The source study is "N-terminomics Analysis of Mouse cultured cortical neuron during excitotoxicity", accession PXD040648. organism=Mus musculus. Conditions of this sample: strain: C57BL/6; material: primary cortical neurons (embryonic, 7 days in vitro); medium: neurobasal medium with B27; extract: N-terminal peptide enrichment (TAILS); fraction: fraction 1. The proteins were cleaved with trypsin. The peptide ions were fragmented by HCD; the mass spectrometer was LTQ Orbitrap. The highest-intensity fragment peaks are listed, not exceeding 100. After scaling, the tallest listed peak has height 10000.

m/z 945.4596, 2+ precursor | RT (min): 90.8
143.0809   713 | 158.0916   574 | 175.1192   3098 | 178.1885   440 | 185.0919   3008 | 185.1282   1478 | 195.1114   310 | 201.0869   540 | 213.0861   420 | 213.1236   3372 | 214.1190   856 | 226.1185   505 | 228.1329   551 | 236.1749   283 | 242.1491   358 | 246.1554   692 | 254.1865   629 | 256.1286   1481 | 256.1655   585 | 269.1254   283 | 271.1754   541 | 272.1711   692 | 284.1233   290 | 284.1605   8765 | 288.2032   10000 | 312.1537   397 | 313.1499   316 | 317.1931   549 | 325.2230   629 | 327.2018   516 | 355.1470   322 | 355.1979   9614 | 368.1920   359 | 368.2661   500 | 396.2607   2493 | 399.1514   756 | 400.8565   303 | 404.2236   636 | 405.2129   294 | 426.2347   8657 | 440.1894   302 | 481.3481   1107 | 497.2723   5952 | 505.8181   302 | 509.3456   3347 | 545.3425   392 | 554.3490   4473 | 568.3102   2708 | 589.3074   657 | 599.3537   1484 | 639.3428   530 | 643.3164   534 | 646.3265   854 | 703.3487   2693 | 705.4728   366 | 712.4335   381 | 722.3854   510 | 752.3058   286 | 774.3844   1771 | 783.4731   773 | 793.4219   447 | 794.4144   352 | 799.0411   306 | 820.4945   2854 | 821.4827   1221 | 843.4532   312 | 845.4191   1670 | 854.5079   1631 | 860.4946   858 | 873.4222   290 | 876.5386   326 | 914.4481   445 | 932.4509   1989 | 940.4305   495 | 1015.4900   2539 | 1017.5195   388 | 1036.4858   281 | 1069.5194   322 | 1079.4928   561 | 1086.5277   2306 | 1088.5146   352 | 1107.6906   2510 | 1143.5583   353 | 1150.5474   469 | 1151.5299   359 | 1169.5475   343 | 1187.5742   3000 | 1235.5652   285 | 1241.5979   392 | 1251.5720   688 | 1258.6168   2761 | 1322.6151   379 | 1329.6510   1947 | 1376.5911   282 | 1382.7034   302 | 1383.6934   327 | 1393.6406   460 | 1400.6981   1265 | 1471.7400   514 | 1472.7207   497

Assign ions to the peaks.
175.12 [y1], 246.16 [y2], 317.19 [y3], 404.22 [y4], 589.31 [y7], 646.33 [y8], 703.35 [y9], 774.38 [y10], 845.42 [y11], 932.45 [y12], 1079.49 [y13], 1251.57 [y15], 1322.62 [y16], 1393.64 [y17], 213.12 [b2], 284.16 [b3], 355.20 [b4], 426.23 [b5], 497.27 [b6], 568.31 [b7], 639.34 [b8], 1187.57 [b14], 158.09 [y1-NH3], 914.45 [y12-H2O], 1015.49 [y13-CH4SO], 1086.53 [y14-CH4SO], 1258.62 [y16-CH4SO], 1329.65 [y17-CH4SO], 195.11 [b2-H2O], 722.39 [b9-H2O], 793.42 [b10-H2O], 1169.55 [b14-H2O], 185.13 [a2], 256.17 [a3], 327.20 [a4], 143.08 [int(AA)], 214.12 [int(AAA)], 242.15 [int(VAA)]

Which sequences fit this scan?
1. (ac)-AVAAAAAATAM(ox)SAAGGGGASAAR (0.99)